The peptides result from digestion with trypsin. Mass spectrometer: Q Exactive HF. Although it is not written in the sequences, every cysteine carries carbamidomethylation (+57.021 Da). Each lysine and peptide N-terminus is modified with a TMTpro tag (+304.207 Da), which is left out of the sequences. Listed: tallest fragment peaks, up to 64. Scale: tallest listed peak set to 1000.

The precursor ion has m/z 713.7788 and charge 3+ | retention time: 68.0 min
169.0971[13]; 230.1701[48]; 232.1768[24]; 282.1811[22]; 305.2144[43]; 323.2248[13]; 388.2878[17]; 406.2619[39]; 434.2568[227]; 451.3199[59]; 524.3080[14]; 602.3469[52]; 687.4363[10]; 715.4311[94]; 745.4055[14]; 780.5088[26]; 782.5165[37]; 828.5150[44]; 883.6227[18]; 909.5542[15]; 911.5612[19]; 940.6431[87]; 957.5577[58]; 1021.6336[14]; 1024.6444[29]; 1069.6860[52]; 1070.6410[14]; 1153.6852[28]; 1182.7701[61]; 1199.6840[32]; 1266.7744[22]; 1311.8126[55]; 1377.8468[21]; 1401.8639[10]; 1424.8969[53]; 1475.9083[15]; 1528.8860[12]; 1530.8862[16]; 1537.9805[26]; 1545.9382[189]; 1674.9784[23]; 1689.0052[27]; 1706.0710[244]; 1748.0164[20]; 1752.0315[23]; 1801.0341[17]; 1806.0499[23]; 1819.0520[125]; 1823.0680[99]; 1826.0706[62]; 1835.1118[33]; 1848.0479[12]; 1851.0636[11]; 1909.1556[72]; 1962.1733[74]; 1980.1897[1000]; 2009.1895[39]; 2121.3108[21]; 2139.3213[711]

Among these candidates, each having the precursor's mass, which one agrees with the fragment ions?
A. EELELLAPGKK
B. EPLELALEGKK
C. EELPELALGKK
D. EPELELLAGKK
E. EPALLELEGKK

Candidate E. Matched b and y fragment ions: 7 for A, 11 for B, 7 for C, 7 for D and 17 for E.

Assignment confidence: confident, 99%
Peak labels: 451.3199: y1; 883.6227: y2; 940.6431: y3; 1069.6860: y4; 1182.7701: y5; 1311.8126: y6; 1424.8969: y7; 1537.9805: y8; 1706.0710: y10; 434.2568: b1; 602.3469: b3; 715.4311: b4; 828.5150: b5; 957.5577: b6; 1070.6410: b7; 1199.6840: b8; 1689.0052: b10; 406.2619: a1; 687.4363: a4; 2139.3213: precursor; 282.1811: internal-PAL; 524.3080: internal-PALLE; 305.2144: cleaved tag